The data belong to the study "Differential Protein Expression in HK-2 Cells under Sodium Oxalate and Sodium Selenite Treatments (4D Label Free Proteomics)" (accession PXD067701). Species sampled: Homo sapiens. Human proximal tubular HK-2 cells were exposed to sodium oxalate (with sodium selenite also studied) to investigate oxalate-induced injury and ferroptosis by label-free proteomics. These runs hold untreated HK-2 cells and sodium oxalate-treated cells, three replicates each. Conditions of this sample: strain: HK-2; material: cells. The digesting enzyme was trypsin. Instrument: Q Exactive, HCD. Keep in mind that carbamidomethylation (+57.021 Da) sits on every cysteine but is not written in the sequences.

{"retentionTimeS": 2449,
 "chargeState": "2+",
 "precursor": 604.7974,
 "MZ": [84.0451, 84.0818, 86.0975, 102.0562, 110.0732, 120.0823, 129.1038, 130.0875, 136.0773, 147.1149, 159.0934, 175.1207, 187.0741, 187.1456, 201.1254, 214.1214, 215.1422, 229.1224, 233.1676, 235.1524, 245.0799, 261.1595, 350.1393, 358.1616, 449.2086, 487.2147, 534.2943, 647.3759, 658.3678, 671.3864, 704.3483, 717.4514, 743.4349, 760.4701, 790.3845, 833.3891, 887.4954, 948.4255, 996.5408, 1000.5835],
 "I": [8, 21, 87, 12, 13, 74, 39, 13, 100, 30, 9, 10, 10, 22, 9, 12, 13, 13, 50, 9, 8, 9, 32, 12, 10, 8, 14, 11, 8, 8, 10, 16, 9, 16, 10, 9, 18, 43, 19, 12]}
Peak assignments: imm(E-H2O) 84.05, imm(K-NH3) 84.08, imm(L/I) 86.10, imm(E) 102.06, imm(F) 120.08, y1-H2O 129.10, y1-NH3 130.09, y1 147.11, y2-NH3 201.13, a2 233.17, int(DE) 245.08, b2 261.16, int(LDE) 358.16, b4-H2O 487.21, y6 704.35, y7 833.39, y8 948.43
Ranked matches:
#1 FLDELEDEAK (good)
PTMs: none; Elemental formula: C53H81N11O21; Monoisotopic mass: 1207.5608 Da; Precursor error: +16.0 ppm; Share of listed intensity explained: 53%; Backbone bonds with an ion: 4 of 9; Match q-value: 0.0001; Protein's organism: Homo sapiens; Precursor neutral mass: 1207.580 Da; Order not shown by the fragments: F1-L2, L5-A9